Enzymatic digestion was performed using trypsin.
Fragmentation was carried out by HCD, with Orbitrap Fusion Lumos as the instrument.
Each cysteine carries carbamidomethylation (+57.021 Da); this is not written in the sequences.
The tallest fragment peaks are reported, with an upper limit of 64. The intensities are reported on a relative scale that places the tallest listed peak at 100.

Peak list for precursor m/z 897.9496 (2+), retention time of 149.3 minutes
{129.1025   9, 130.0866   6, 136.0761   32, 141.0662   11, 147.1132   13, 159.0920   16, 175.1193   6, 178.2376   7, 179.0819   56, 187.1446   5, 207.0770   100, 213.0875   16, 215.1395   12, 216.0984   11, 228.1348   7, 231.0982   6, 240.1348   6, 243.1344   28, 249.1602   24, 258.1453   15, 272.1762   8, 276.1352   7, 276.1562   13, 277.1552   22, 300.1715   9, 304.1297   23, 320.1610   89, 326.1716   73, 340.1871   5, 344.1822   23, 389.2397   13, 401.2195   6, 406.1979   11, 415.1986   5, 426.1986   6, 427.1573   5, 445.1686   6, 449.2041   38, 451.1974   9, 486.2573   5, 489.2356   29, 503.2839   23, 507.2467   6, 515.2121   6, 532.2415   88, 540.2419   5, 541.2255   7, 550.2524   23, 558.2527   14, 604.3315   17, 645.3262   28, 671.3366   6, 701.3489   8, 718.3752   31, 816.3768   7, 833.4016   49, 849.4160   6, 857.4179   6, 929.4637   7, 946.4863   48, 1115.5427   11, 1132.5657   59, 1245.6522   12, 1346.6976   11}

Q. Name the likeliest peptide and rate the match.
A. [+43.0058]-YLETLWLDNTNLEK (confidence 90%)

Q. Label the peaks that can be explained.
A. y1-H2O+ at 129.1025; y1-NH3+ at 130.0866; immonium Y at 136.0761; y1+ at 147.1132; immonium W at 159.0920; a1+ at 179.0819; int. TL-CO at 187.1446; b1+ at 207.0770; int. ET-H2O at 213.0875; int. TL at 215.1395; int. NT at 216.0984; int. NL at 228.1348; int. ET at 231.0982; int. LE at 243.1344; y2-H2O+ at 258.1453; int. LW-CO at 272.1762; y2+ at 276.1562; int. LW at 300.1715; b2+ at 320.1610; int. LET-H2O at 326.1716; int. LET at 344.1822; y3+ at 389.2397; int. TLW at 401.2195; int. WLD at 415.1986; int. DNTN at 445.1686; b3+ at 449.2041; y4-NH3+ at 486.2573; y4+ at 503.2839; b4-H2O+ at 532.2415; b4+ at 550.2524; y5+ at 604.3315; b5-H2O+ at 645.3262; y6-NH3+ at 701.3489; y6+ at 718.3752; y7-NH3+ at 816.3768; y7+ at 833.4016; b6+ at 849.4160; y8-NH3+ at 929.4637; y8+ at 946.4863; y9-NH3+ at 1115.5427; y9+ at 1132.5657; y10+ at 1245.6522; y11+ at 1346.6976

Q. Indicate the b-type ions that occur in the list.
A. b1, b2, b3, b4 and b6.

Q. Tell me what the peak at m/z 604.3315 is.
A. m/z 604.3315 is assigned as y5+, that is, the last 5 residues (TNLEK), charge 1+.

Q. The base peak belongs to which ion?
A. The identity of the m/z 207.0770 peak is b1+: the first residue (Y), charge 1+.

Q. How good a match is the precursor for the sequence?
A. The calculated value is m/z 897.9491, and the resulting error is +0.6 ppm.